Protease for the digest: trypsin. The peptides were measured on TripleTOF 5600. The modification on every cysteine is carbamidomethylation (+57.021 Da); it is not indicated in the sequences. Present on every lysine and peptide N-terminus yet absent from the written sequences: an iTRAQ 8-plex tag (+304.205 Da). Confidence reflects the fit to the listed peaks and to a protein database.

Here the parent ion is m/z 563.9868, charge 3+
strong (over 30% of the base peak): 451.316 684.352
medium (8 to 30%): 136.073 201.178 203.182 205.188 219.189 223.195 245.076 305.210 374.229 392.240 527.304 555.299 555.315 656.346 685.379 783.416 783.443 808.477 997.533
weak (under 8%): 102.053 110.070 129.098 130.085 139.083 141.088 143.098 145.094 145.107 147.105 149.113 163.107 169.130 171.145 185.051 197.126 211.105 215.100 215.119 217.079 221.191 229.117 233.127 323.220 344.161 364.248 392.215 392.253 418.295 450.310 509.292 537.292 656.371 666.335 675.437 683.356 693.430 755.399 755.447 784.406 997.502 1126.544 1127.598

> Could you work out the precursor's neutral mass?
From (m/z − 1.00728) × 3 we get 1688.939 Da.

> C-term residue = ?
K, lysine.

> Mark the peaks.
102.053 imm E, 136.073 imm Y, 211.105 internal EV-H2O, 215.100 internal VD, 217.079 internal DE-CO, 229.117 internal EV, 245.076 internal DE, 305.210 intact tag, 364.248 a1, 392.240 b1, 451.316 y1, 527.304 a2, 537.292 b2-H2O, 555.315 b2, 656.346 a3, 666.335 b3-H2O, 675.437 y3-H2O, 684.352 b3, 783.416 b4, 808.477 y4, 997.502 b6, 1126.544 b7

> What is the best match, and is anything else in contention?
SYEVVDEIK
Match probability: 99%

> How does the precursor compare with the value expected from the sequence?
We calculate m/z 563.9888, so the error is -3.6 ppm.

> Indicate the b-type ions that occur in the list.
b1, b2, b3, b4, b6 and b7.

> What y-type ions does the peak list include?
y1 and y4.

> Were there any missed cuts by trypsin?
Missed cleavages: none.